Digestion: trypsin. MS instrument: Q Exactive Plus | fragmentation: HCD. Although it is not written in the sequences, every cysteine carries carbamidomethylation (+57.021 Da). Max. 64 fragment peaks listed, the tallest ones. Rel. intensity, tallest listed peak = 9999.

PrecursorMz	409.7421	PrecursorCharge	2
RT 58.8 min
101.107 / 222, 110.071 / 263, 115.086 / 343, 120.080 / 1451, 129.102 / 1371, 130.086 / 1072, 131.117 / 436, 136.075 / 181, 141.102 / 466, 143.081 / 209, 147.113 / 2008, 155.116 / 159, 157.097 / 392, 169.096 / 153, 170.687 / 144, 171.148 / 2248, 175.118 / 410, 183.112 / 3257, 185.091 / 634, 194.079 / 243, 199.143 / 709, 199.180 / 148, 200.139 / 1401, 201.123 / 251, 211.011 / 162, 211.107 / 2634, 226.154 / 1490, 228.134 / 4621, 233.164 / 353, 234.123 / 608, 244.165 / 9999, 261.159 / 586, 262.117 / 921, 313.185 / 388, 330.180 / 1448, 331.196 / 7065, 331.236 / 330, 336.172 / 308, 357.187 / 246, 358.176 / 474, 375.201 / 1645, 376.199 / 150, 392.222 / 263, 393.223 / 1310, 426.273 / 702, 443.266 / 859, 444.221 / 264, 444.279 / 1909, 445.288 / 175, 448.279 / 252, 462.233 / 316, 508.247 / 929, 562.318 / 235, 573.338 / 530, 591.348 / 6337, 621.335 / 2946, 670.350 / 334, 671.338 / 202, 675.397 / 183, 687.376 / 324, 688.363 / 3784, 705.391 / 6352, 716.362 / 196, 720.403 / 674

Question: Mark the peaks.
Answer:
y1: 147.11
y2: 244.17
y3: 331.20
y4: 444.28
y5: 591.35
y6: 705.39
b2: 228.13
b3: 375.20
y1-H2O: 129.10
y1-NH3: 130.09
y2-H2O: 226.15
y3-H2O: 313.19
y4-H2O: 426.27
y5-H2O: 573.34
y6-H2O: 687.38
y6-NH3: 688.36
b2-NH3: 211.11
b3-H2O: 357.19
b3-NH3: 358.18
a2: 200.14
int SP-CO: 157.10
int LS-H2O: 183.11
int SP: 185.09
int LS: 201.12
int FL-CO: 233.16
int NF-CO: 234.12
int FL: 261.16
int NF: 262.12
int NFLS: 462.23
imm(K): 101.11
imm(F): 120.08

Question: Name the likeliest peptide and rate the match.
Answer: LNFLSPK (99%)

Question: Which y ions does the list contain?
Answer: y1, y2, y3, y4, y5 and y6.

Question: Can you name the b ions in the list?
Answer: b2 and b3.

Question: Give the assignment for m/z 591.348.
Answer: Identity of m/z 591.348: y5 - the last 5 residues (FLSPK), charge 1+.